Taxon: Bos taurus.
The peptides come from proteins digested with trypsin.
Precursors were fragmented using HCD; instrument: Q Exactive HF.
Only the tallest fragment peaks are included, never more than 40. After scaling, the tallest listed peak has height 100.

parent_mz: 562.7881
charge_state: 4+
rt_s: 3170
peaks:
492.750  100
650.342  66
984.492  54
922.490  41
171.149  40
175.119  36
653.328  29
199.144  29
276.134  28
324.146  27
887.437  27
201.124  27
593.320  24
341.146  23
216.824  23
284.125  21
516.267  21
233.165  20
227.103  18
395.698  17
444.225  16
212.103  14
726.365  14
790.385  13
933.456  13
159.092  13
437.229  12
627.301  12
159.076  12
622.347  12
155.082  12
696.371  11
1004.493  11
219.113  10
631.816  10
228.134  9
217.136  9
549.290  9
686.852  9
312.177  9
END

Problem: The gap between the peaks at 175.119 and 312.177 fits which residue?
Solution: A gap of 137.058 fits histidine (H), residue mass 137.059.

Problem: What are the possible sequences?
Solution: WHLGVGPEGAFLPPHHGFHR, probability 99%

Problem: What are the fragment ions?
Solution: y1 175.119, y2 312.177, y4 516.267, y5 653.328, y6 790.385, y6 2+ 395.698, y7 887.437, y7 2+ 444.225, y8 984.492, y8 2+ 492.750, y9 2+ 549.290, y12 2+ 686.852, b2 324.146, b3 437.229, b5 593.320, b6 650.342, b9 933.456, b10 1004.493, a6 622.347, internal GP 155.082, internal AF 219.113, internal PE 227.103, internal GAF 276.134, internal GPE 284.125, internal GPEG 341.146, imm(W) 159.092

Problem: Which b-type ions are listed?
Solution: b2, b3, b5, b6, b9 and b10.

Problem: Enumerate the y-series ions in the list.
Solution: y1, y2, y4, y5, y6, y7, y8, y9 and y12.

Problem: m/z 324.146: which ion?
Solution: You are looking at b2 at m/z 324.146, which corresponds to the first 2 residues (WH), charge 1+.